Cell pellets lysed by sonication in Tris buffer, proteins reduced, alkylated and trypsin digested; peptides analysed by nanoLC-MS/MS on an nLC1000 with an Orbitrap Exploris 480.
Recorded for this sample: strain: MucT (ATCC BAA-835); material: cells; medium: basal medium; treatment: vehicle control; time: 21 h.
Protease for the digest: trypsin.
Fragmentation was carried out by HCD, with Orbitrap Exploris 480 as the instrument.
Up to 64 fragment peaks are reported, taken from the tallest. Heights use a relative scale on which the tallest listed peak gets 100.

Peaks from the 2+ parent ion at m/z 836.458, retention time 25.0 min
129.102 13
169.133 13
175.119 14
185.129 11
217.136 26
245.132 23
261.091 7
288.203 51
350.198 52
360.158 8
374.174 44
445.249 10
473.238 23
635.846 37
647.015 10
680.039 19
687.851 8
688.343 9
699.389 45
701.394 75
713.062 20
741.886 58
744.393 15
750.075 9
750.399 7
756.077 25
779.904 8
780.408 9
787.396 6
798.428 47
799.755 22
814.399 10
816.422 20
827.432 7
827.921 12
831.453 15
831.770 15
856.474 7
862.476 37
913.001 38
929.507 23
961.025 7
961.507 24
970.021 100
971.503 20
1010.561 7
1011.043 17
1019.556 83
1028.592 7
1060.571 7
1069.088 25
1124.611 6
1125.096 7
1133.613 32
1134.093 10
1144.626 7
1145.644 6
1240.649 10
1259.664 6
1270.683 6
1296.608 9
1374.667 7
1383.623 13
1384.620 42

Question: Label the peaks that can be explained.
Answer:
y1	175.119
y7	701.394
y8	816.422
y9	929.507
y11	1144.626
y12	1259.664
y13	1374.667
y13²⁺	687.851
y14²⁺	744.393
y15²⁺	779.904
b2	185.129
b8	856.474
b9	971.503
p-H2O²⁺	827.432
p-NH3²⁺	827.921
y15²⁺ iso1	780.408

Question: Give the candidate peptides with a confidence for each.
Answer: IAIDDSKIDPSLGATR
Certainty: fairly high, 90%

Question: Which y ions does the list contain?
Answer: y1, y7, y8, y9, y11, y12, y13, y14 and y15.

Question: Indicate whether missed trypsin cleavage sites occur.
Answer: 1 skipped, after K7.

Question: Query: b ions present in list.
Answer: b2, b8 and b9.